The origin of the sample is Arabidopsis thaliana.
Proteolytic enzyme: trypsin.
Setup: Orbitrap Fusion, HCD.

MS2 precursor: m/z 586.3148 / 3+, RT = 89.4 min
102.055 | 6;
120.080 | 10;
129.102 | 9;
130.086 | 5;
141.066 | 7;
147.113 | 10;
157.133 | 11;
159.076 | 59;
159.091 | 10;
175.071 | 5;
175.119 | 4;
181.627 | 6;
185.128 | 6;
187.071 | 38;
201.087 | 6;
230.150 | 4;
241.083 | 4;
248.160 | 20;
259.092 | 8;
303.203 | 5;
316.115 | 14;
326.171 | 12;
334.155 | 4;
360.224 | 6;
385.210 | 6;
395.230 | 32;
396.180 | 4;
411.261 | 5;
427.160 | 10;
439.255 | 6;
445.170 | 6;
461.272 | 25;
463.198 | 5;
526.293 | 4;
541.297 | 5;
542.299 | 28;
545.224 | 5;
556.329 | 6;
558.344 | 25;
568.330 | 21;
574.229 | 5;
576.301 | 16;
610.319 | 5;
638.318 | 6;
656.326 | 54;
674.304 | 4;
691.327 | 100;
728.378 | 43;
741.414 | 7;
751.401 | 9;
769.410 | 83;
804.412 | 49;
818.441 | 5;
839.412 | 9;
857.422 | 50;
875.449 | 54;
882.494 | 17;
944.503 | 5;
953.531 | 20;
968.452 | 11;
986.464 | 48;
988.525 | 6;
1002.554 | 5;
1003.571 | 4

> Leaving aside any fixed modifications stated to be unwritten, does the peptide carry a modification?
Yes, it has deamidation on N11.

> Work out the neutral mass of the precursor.
In daltons, 1755.923, from (m/z − 1.00728) × 3.

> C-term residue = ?
K, lysine.

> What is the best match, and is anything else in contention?
- KDSPLDIIAIN[Deamidated]DTGGVK (99%)

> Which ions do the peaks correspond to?
y7 at 691.327, b7 at 769.410, int. TG at 159.076, b6 at 656.326, y9 at 875.449, y8 at 804.412, y5 at 461.272, b9 at 953.531, b8 at 882.494, y6 at 576.301, int. PLD at 326.171, int. IA-CO at 157.133, y1 at 147.113, b7-H2O at 751.401, y1-H2O at 129.102, a7 at 741.414, int. TG-H2O at 141.066, y10 at 988.525, b6-H2O at 638.318, int. PLDI at 439.255, b7^2 at 385.210, int. IA at 185.128, y4 at 360.224, y3 at 303.203, y1-NH3 at 130.086, b5 at 541.297, y7-NH3 at 674.304

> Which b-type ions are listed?
b5, b6, b7, b8 and b9.

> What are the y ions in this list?
y1, y3, y4, y5, y6, y7, y8, y9 and y10.